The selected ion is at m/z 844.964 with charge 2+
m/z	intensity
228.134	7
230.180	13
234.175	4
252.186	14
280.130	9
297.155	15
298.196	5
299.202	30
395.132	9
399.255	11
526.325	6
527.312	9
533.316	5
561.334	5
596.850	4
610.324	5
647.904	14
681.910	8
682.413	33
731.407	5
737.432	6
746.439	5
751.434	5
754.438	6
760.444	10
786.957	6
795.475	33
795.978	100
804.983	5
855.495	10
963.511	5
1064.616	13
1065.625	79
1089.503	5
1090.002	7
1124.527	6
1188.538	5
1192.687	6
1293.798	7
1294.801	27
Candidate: VQS(ph)PK(+4)PITGGLGAFTK(+4), confident
Mods: phosphorylation on S3, a SILAC label on K5 and a SILAC label on K16
Chemical formula: C73H114[2H]8N19O24P
Intensity explained: 69%
Bond coverage: 9 of 15
Protein: YEATS domain-containing protein 2 (YEATS2, Q9ULM3)
Residues: 573-588
Protein's organism: Homo sapiens
Stretches of unproven order: V1-Q2, P4-K5, P6-I7, G9-L11, T15-K16
Explained peaks:
* 228.134 = b2
* 230.180 = int(PK(+4))
* 234.175 = y2-H2O
* 252.186 = y2
* 297.155 = b3-H3PO4
* 395.132 = b3
* 399.255 = y3
* 526.325 = b5-H3PO4
* 527.312 = y5
* 533.316 = y11^2
* 561.334 = b12-H3PO4^2
* 596.850 = b13-H3PO4^2
* 610.324 = b12^2
* 647.904 = y13^2
* 682.413 = y14-H3PO4^2
* 731.407 = y14^2
* 746.439 = y15-H3PO4^2
* 754.438 = y8
* 795.978 = prec-H3PO4^2
* 855.495 = y9
* 1065.625 = y11
* 1294.801 = y13

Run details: The biological material was derived from Homo sapiens. The digesting enzyme was trypsin. MS/MS on Q Exactive HF-X, fragmentation by HCD.